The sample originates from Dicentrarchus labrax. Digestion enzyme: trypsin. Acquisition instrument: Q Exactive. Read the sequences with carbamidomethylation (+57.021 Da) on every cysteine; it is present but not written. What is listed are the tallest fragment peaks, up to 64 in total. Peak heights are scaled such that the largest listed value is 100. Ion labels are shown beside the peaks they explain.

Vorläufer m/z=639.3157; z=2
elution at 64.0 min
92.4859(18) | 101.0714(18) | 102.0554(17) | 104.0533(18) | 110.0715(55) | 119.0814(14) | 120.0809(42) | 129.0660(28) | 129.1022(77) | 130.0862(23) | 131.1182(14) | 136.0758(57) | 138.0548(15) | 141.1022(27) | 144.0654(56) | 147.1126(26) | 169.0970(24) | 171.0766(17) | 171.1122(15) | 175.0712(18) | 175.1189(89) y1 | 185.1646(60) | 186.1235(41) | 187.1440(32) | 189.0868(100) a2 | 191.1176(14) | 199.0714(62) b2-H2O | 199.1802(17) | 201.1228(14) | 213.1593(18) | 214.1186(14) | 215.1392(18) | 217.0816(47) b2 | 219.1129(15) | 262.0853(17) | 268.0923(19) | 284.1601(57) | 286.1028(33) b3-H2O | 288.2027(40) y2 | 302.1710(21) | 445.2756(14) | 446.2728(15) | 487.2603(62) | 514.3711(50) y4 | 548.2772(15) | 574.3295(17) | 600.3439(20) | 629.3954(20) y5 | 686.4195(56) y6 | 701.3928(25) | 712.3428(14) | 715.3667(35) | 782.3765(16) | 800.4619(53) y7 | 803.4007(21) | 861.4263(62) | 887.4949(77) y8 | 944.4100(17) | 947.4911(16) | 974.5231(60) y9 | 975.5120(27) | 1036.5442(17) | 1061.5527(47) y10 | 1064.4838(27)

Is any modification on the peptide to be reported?
No.

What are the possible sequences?
DTSSSNGDLLLR - 90%

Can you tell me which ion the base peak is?
mz=189.0868; ion=a2; description=the first 2 residues (DT), charge 1+, minus CO

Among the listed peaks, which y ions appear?
y1, y2, y4, y5, y6, y7, y8, y9 and y10.

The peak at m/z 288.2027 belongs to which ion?
The ion y2 gives the peak at m/z 288.2027; it corresponds to the last 2 residues (LR), charge 1+.

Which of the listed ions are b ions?
b2.